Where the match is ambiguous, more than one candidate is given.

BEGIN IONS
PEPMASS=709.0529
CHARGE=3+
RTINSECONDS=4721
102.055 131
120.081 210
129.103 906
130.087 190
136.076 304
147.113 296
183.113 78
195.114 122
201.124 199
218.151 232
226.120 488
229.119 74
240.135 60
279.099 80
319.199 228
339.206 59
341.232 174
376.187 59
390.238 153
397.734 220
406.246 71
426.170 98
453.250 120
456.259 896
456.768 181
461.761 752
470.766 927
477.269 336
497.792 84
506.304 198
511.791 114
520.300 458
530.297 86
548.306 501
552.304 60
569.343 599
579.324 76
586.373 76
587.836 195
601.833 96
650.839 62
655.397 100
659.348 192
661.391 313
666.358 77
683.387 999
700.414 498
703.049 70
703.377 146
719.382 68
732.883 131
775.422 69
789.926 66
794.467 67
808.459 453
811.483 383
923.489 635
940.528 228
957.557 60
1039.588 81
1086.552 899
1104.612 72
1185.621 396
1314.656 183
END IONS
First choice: RAIDLNKEVYDFLASATAK
Estimated confidence: very strong
Mods: none
Formula: C95H153N25O30
Calculated monoisotopic mass: 2124.1215 Da
Error: +7.2 ppm
Intensity explained: 83%
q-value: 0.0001
From protein: Aconitate hydratase, mitochondrial (ACO1, P19414)
Species: Saccharomyces cerevisiae
Neutral mass: 2124.137 Da
Residues the ladder does not order: R1-I3
Peak labels: immonium E (102.055), immonium F (120.081), y(1)-H2O (129.103), y(1)-NH3 (130.087), immonium Y (136.076), y(1) (147.113), y(2)-NH3 (201.124), y(2) (218.151), internal ID (229.119), internal YD (279.099), y(3) (319.199), b(3) (341.232), internal DFL (376.187), y(4) (390.238), b(7)-NH3^2 (397.734), b(7)^2 (406.246), internal YDF (426.170), b(4) (456.259), b(8)-H2O^2 (461.761), b(8)^2 (470.766), y(5) (477.269), b(9)-NH3^2 (511.791), b(9)^2 (520.300), y(6)-H2O (530.297), y(6) (548.306), b(5) (569.343), b(10)^2 (601.833), b(11)-NH3^2 (650.839), b(11)^2 (659.348), y(7) (661.391), b(6)-NH3 (666.358), b(6) (683.387), prec-H2O^3 (703.049), prec-NH3^3 (703.377), b(12)^2 (732.883), y(8) (808.459), b(7) (811.483), y(9) (923.489), b(8) (940.528), b(9) (1039.588), y(10) (1086.552), y(11) (1185.621), y(12) (1314.656)

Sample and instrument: The sample comes from Saccharomyces cerevisiae. Experimental condition: material: mitochondria; genotype: fmp40 deletion; method: Orbitrap Exploris 480, DDA positive mode. Proteins were proteolysed with trypsin. Fragmented using HCD.